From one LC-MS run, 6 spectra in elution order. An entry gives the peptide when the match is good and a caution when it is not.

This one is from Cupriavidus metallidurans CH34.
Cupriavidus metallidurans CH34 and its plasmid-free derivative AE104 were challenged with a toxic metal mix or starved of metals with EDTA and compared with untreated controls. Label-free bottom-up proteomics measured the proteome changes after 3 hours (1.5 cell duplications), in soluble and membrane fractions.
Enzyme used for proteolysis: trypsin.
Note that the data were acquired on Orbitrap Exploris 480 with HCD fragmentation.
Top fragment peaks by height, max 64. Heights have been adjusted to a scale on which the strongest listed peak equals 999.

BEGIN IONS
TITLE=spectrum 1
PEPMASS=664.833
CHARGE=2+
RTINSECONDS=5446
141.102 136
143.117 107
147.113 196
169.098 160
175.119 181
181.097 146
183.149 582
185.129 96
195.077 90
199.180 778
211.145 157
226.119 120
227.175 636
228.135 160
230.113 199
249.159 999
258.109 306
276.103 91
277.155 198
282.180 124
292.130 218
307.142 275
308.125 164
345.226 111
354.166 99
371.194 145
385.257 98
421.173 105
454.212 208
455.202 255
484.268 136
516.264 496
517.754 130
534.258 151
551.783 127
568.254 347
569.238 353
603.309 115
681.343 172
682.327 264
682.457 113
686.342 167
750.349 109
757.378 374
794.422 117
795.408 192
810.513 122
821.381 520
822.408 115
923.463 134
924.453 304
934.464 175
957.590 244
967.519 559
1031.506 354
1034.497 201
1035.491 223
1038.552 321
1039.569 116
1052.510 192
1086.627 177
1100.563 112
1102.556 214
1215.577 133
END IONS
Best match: IYQEIIN(+0.98)FC(+57.02)K
Probability: 0.95
Also possible: none found
Molecular formula: C61H93N13O18S
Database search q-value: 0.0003
Protein match: Isocitrate dehydrogenase [NADP] (icdA, Q1LGX5)
Organism: Cupriavidus metallidurans
Annotated peaks: y(1) = 147.113, a(2) = 249.159, b(2) = 277.155, y(2) = 307.142, int. QEI = 371.194, int. YQE = 421.173, y(3) = 454.212, y(8)-H2O 2+ = 517.754, b(4) = 534.258, y(4) = 569.238, y(5) = 682.327, y(6) = 795.408, y(7) = 924.453, y(8)-H2O = 1034.497, y(8)-NH3 = 1035.491, y(8) = 1052.510, y(9) = 1215.577

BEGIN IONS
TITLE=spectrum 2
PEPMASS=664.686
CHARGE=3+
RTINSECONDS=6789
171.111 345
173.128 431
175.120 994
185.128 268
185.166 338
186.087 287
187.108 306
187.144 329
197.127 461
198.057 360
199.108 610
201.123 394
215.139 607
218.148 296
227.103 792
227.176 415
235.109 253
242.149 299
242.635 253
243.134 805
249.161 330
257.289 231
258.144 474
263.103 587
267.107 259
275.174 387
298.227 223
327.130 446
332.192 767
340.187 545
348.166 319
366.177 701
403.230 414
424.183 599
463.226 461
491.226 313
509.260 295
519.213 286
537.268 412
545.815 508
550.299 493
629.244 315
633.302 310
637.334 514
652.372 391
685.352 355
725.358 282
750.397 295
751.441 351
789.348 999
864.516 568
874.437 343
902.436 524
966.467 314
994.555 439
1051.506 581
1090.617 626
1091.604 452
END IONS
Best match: HDLPPNN(+0.98)LPELVTYIQK
Probability: 0.55
Also possible: HDLPPN(+0.98)NLPELVTYIQK (confidence 0.25)
Annotated peaks for the first candidate: y(2)-NH3 = 258.144, y(2) = 275.174, int. PNN(+0.98) = 327.130, int. LPE = 340.187, b(3)-H2O = 348.166, b(3) = 366.177, int. PPNN(+0.98) = 424.183, b(4) = 463.226, int. PPNN(+0.98)L = 537.268, y(9) 2+ = 545.815, y(5) = 652.372, y(6) = 751.441, b(7) = 789.348, y(7) = 864.516, a(8) = 874.437, b(8) = 902.436, y(9) = 1090.617

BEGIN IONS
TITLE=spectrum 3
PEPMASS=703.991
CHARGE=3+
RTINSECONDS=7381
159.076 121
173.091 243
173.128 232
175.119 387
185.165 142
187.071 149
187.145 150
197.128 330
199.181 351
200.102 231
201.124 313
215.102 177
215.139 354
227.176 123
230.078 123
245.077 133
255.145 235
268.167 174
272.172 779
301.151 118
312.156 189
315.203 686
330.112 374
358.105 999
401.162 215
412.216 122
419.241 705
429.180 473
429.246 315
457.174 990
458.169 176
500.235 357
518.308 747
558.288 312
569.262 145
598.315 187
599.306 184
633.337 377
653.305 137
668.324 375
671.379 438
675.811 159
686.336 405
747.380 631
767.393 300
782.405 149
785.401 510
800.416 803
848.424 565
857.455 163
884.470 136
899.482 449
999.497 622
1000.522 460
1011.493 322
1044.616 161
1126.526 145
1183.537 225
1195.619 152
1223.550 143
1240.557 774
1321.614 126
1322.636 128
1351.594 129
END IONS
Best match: C(+39.99)DVVLTAQGGDYTNDVFPR
Probability: 0.70
Also possible: none found
Annotated peaks: int. TA = 173.091, y(1) = 175.119, int. LT-CO = 187.145, int. LT-H2O = 197.128, int. AQ = 200.102, int. DV = 215.102, int. LT = 215.139, int. ND = 230.078, y(2)-NH3 = 255.145, y(2) = 272.172, int. TAQ = 301.151, a(3) = 330.112, b(3) = 358.105, y(3) = 419.241, a(4) = 429.180, b(4) = 457.174, y(4) = 518.308, y(5) = 633.337, b(6)-H2O = 653.305, y(12)-H2O 2+ = 675.811, y(6) = 747.380, y(7) = 848.424, y(8) = 1011.493, y(9) = 1126.526, y(10) = 1183.537, y(11) = 1240.557, y(12)-NH3 = 1351.594

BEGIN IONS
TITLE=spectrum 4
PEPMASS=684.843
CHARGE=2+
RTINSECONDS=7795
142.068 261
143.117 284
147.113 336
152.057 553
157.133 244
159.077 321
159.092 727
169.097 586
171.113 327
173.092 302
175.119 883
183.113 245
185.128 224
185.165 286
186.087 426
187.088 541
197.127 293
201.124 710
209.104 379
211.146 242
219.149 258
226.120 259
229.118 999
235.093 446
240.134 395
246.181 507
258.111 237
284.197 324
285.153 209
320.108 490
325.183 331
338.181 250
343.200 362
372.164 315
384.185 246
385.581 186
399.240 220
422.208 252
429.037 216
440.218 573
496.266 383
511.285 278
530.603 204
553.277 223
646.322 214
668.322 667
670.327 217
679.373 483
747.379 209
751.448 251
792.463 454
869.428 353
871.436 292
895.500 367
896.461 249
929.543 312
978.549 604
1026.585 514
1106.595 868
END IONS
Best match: MMGAWLIEVYR
Probability: 0.99
Also possible: none found
Molecular formula: C63H97N15O15S2
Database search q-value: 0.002
Protein match: Toluene tolerance family protein (ttg2, Q1LFP2)
Organism: Cupriavidus metallidurans
Annotated peaks: imm. W = 159.092, y(1) = 175.119, a(2) = 235.093, b(3) = 320.108, y(2) = 338.181, y(5) = 679.373, y(6) = 792.463, y(7) = 978.549, y(9) = 1106.595

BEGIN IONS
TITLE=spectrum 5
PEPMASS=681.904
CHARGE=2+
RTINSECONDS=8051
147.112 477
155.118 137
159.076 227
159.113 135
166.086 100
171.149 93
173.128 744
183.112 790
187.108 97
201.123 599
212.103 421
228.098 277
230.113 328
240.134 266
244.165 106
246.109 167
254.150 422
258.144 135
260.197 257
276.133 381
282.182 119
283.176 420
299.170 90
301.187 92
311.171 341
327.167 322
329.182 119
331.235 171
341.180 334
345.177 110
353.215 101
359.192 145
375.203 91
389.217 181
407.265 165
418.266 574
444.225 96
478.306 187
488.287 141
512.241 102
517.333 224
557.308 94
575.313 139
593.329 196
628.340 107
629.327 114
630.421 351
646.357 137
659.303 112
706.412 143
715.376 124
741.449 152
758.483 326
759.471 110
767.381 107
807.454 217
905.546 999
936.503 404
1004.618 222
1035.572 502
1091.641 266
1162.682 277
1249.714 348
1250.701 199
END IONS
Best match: ISASVFQLVSAIK
Probability: 0.99
Also possible: none found
Molecular formula: C63H107N15O18
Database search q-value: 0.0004
Protein match: Isocitrate dehydrogenase [NADP] (icdA, Q1LGX5)
Organism: Cupriavidus metallidurans
Annotated peaks: y(1) = 147.112, int. SA = 159.076, int. SV-CO = 159.113, a(2) = 173.128, b(2)-H2O = 183.112, int. SV = 187.108, b(2) = 201.123, int. SAS-H2O = 228.098, int. ASV-H2O = 240.134, a(3) = 244.165, int. SAS = 246.109, b(3)-H2O = 254.150, int. ASV = 258.144, y(2) = 260.197, int. FQ = 276.133, y(3) = 331.235, b(4)-H2O = 341.180, int. SASV = 345.177, b(4) = 359.192, int. VFQ = 375.203, int. FQL = 389.217, y(4) = 418.266, int. VFQL = 488.287, y(5) = 517.333, y(6) = 630.421, b(7)-H2O = 715.376, y(7)-NH3 = 741.449, y(7) = 758.483, y(8) = 905.546, y(9) = 1004.618, y(10) = 1091.641, y(11) = 1162.682, y(12) = 1249.714

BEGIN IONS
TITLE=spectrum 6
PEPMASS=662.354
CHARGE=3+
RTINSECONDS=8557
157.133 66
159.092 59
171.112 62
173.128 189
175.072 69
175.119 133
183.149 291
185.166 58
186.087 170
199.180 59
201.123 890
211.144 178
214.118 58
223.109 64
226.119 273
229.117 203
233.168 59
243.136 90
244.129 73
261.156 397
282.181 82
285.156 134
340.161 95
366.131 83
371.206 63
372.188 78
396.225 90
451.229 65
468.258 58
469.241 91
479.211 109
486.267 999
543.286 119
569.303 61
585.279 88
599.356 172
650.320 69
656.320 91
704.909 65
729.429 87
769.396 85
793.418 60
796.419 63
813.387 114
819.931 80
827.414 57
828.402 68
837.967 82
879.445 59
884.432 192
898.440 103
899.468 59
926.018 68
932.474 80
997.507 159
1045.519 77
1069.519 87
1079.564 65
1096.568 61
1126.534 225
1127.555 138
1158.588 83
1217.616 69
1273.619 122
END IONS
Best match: DLAGVH(+57.02)YALEFLIPQNK
Probability: 0.70
Also possible: none found
Annotated peaks: int. IP-CO = 183.149, a(2) = 201.123, int. IP = 211.144, int. PQ = 226.119, b(2) = 229.117, y(2)-NH3 = 244.129, y(2) = 261.156, int. PQN = 340.161, y(3)-H2O = 371.206, y(3)-NH3 = 372.188, y(4)-H2O = 468.258, y(4)-NH3 = 469.241, y(4) = 486.267, y(5) = 599.356, b(6) = 650.320, b(7) = 813.387, b(8) = 884.432, b(9) = 997.507, b(10) = 1126.534, b(11) = 1273.619